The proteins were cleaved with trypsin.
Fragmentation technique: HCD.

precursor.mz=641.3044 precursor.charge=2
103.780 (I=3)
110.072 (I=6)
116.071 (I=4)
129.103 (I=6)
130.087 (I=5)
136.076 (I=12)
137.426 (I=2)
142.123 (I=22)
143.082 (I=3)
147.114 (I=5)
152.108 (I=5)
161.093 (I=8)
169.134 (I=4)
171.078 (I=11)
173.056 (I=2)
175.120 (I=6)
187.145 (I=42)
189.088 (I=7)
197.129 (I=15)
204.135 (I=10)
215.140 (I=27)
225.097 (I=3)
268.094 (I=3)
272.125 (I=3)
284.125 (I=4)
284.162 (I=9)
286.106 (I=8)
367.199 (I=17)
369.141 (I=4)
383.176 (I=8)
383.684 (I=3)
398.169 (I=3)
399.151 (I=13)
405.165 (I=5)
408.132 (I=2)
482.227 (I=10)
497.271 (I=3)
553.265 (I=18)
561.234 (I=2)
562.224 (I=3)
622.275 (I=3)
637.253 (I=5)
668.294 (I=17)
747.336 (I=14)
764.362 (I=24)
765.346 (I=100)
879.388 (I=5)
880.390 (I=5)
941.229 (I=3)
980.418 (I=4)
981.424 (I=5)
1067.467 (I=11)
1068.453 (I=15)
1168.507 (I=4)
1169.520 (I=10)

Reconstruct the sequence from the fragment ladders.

The 2+ precursor ion, m/z 641.3044, has neutral mass 1280.594 Da.

y fragments, read from the C-terminus, starting with one water and one proton (19.018):
y1 147.114: +128.096 = K
y2 204.135: +57.021 = G
y3 367.199: +163.064 = Y
y4 482.227: +115.028 = D
y5 553.265: +71.038 = A
y7 764.362: +211.097 = a gap consistent with N + P
y8 879.388: +115.026 = D
y10 1067.467: +188.079 = a gap consistent with G + M, or S + T
y11 1168.507: +101.040 = T
What is left from the last y ion to MH+: 113.09 = L/I

Partial sequence: LT[188.079]D[211.097]ADYGK. I and L are not distinguished.

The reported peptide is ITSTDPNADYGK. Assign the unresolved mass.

188.079 = ST (calculated 188.080)
211.097 = PN (calculated 211.096)
Total: 1280.588 Da calculated, 1280.594 Da from the precursor.

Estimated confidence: very strong, 99%
Fragment annotation:
mz,ion
129.103,y(1)-H2O
130.087,y(1)-NH3
136.076,imm. Y
147.114,y(1)
161.093,internal TS-CO
171.078,internal TS-H2O
187.145,a(2)
189.088,internal TS
197.129,b(2)-H2O
204.135,y(2)
215.140,b(2)
284.162,b(3)-H2O
367.199,y(3)
398.169,internal DPNA
405.165,internal TSTD
482.227,y(4)
553.265,y(5)
561.234,internal PNADY
747.336,y(7)-NH3
764.362,y(7)
879.388,y(8)
880.390,y(8) M+1
1067.467,y(10)
1168.507,y(11)